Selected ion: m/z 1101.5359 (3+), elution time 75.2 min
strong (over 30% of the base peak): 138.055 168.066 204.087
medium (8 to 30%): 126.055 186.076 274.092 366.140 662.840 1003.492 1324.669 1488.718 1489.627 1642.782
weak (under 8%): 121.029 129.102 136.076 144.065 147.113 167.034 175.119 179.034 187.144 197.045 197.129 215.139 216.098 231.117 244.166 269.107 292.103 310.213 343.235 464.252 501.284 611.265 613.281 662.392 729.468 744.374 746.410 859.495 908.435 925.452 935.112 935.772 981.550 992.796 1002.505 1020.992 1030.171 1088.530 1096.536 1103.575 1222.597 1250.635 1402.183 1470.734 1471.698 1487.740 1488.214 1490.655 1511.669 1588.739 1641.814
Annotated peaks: 175.12 [y1], 729.47 [y6], 981.55 [y8], 1324.67 [y11], 662.84 [y11^2+], 1487.74 [y12], 744.37 [y12^2+], 1402.18 [y24^2+], 1488.21 [y26^2+], 215.14 [b2], 908.44 [b17^2+], 197.13 [b2-H2O], 310.21 [b3-H2O], 187.14 [a2], 136.08 [Y immonium], 1488.72 [y26^2+ iso1]
Best candidate: LTLGDGSTDDNEKVEQLYPMDHDQSIILR
Conf.: 90%
Chemical formula: C140H224N38O52S
Monoisotopic mass: 3301.5773 Da
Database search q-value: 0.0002
Protein: Serpin peptidase inhibitor, clade G (C1 inhibitor), member 1 (serping1, A0A8C4IUI1)
Protein positions: 151-179
Protein's organism: Dicentrarchus labrax
Neutral mass: 3301.586 Da
Order not fixed by the main ion series: L1-T2, G4-D5, G6-L17, P19-D21, H22-D23, Q24-L28

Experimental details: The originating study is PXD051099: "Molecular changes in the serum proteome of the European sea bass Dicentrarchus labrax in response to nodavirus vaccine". Organism of origin: Dicentrarchus labrax. Sample details: material: blood serum. Digested with trypsin. Analysis was carried out on Orbitrap Exploris 480.